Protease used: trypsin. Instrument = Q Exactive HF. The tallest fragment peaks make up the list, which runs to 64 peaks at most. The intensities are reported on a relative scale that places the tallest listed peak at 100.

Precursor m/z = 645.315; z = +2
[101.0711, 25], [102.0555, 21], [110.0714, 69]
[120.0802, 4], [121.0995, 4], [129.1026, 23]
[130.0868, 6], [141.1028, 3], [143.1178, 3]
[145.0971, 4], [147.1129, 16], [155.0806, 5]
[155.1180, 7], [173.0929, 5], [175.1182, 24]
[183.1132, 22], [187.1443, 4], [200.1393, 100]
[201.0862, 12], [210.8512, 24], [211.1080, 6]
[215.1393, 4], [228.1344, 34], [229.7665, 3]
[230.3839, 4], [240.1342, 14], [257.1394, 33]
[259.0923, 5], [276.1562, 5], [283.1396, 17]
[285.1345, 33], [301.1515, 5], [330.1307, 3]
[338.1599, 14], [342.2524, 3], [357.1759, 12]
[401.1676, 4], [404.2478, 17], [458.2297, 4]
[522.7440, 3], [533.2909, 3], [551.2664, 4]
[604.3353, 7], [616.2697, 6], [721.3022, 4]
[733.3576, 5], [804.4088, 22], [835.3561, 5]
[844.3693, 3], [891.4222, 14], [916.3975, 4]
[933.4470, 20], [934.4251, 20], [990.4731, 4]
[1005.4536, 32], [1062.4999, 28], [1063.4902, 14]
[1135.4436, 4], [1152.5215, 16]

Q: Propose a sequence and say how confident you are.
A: NLEEAEAEKEK
Reliability: 99%
Other possibilities: n/a

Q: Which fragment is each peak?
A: {"147.1129": "y1", "276.1562": "y2", "404.2478": "y3", "533.2909": "y4", "604.3353": "y5", "804.4088": "y7", "933.4470": "y8", "1062.4999": "y9", "228.1344": "b2", "357.1759": "b3", "129.1026": "y1-H2O", "130.0868": "y1-NH3", "458.2297": "y8-H2O(2+)", "522.7440": "y9-H2O(2+)", "211.1080": "b2-NH3", "200.1393": "a2", "330.1307": "int EEA", "401.1676": "int EAEA", "102.0555": "imm(E)"}

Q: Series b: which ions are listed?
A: b2 and b3.

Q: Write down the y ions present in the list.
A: y1, y2, y3, y4, y5, y7, y8 and y9.

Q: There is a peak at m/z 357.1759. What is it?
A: The peak at m/z 357.1759 is b3: the first 3 residues (NLE), charge 1+.

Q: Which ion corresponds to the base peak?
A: The peak at m/z 200.1393 belongs to a2, i.e. the first 2 residues (NL), charge 1+, minus CO.